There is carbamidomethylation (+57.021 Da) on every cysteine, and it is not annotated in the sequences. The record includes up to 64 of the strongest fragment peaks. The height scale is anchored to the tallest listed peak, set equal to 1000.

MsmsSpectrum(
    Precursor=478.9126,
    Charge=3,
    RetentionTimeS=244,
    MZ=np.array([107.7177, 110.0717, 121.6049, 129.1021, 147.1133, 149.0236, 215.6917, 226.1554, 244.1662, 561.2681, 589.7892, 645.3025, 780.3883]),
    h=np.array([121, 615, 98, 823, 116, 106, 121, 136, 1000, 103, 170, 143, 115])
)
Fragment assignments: 147.1133 = y1, 244.1662 = y2, 780.3883 = y7, 589.7892 = y11^2, 129.1021 = y1-H2O, 226.1554 = y2-H2O, 645.3025 = y12-NH3^2, 110.0717 = imm H
Putative IDs:
#1 KQFGGHAEQHAPK	90%
Theoretical neutral mass: 1433.7164 Da
Matched intensity: 85%
Source protein: 6-phosphogluconate dehydrogenase (gnd, Q0RQF3)
Precursor neutral mass: 1433.716 Da
Residues the ladder does not order: K1-Q2, F3-H6, A7-A11

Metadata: The sample was taken from Frankia alni. Experimental condition: strain: ACN14a. The proteins had been digested by trypsin. The peptides were measured on Q Exactive HF.